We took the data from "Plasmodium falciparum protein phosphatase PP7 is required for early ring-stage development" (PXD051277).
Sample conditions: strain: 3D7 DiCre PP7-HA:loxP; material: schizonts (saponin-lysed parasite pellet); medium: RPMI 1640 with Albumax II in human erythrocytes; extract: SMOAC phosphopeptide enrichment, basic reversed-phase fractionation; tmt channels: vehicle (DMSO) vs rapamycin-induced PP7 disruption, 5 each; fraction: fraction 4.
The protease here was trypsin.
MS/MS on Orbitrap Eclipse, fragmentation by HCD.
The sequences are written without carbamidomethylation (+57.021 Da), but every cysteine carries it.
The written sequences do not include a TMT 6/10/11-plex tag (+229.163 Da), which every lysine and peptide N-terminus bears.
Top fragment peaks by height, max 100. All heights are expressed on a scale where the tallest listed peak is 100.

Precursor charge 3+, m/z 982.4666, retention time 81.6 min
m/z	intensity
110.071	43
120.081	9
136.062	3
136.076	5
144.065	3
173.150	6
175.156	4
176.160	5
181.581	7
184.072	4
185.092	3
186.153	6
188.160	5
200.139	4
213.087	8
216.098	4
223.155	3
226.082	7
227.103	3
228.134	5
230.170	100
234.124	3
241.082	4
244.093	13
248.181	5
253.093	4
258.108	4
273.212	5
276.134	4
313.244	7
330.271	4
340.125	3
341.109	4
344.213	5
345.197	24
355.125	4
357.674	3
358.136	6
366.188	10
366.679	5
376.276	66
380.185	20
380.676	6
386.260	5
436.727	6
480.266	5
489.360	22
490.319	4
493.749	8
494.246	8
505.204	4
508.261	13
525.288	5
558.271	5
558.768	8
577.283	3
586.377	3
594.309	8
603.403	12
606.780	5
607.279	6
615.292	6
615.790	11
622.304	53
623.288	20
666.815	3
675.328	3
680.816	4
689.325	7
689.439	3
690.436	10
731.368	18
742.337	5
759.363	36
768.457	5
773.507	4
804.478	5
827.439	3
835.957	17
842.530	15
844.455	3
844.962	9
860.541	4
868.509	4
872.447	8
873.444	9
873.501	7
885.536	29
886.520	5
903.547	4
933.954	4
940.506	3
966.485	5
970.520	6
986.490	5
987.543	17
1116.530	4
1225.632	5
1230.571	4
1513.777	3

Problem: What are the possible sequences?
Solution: DYNHINENFQENINS[Phospho]NSNLK
Confidence: 0.99

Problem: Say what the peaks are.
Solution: 376.276 y1 +K, 489.360 y2 +L, 603.403 y3 +N, 690.436 y4 +S, 804.478 y5 +N, 345.197 b1 +D, 508.261 b2 +Y, 622.304 b3 +N, 759.363 b4 +H, 380.185 b4++, 872.447 b5 +I, 436.727 b5++, 986.490 b6 +N, 493.749 b6++, 558.271 b7++ +E, 615.292 b8++ +N, 586.377 y3-NH3, 873.501 y6-H3PO4, 987.543 y7-H3PO4, 742.337 b4-NH3, 606.780 b8-NH3++, 480.266 a2, 594.309 a3, 731.368 a4, 844.455 a5, 200.139 internal IN-CO, 216.098 internal NE-CO, 226.082 internal NE-H2O, 228.134 internal IN, 244.093 internal NE, 258.108 internal QE, 276.134 internal FQ, 340.125 internal NEN-H2O, 358.136 internal NEN, 505.204 internal NENF, 110.071 Imm-H, 120.081 Imm-F, 136.076 Imm-Y, 230.170 intact tag, 494.246 b6++ iso1, 607.279 b8-NH3++ iso1, 873.444 b5 iso1

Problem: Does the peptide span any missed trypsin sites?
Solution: Count: 0.

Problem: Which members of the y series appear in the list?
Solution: y1, y2, y3, y4 and y5.

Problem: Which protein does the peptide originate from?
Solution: Ubiquitin specific protease, putative (PF3D7_0904600, Q8I3A3), residues 203 to 222.

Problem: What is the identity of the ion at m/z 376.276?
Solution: That peak, m/z 376.276, is y1: the last residue (K), charge 1+.